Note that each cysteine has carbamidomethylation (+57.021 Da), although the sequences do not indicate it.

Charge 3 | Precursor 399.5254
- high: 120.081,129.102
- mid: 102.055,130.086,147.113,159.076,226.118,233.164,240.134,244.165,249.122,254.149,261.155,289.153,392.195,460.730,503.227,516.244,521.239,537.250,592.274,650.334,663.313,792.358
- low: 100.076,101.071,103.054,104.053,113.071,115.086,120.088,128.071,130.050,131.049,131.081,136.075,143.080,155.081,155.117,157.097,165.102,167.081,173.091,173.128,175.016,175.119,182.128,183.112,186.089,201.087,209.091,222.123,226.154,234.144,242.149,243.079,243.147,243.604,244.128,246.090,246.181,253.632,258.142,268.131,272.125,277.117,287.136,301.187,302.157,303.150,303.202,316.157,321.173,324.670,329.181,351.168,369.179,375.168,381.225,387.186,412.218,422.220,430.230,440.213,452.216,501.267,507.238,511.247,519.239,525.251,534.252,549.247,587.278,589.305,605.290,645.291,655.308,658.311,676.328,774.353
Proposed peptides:
- FEKEAAEMNK (confidence 0.99)
Precursor mass error: +0.0 ppm | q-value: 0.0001 | Order not shown by the fragments: none
Matched peaks: 120.081 immonium F, 129.102 y1-H2O, 147.113 y1, 261.155 y2, 392.195 y3, 521.239 y4, 240.134 internal EK-H2O, 249.122 a2, 516.244 b4-H2O, 503.227 y4-H2O, 592.274 y5, 102.055 immonium E, 663.313 y6, 130.086 y1-NH3, 792.358 y7, 460.730 y8(2+), 104.053 immonium M, 605.290 b5, 201.087 internal EA, 277.117 b2, 244.128 y2-NH3, 534.252 b4, 131.081 y2(2+), 369.179 internal EKE-H2O, 258.142 internal EK, 173.091 internal EA-CO, 676.328 b6, 303.150 b5(2+), 658.311 b6-H2O, 525.251 y9(2+), 143.080 internal AA, 246.090 internal MN, 329.181 internal KEA, 587.278 b5-H2O, 375.168 y3-NH3, 387.186 internal EKE, 774.353 y7-H2O, 272.125 internal EAA, 115.086 internal AA-CO, 452.216 y8-NH3(2+)

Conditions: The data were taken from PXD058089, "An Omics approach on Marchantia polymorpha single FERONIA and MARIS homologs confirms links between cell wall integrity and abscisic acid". The specimen is from Marchantia polymorpha. Sample details: run type: fraction series; material: thallus with rhizoids; pooled conditions: Tak-1, Tak-2, Mpfer-1, Mpmri-1; extract: strong cation exchange fractionation; fraction: SCX fraction 7. Digested with trypsin. Run on Q Exactive Plus, fragmented with HCD.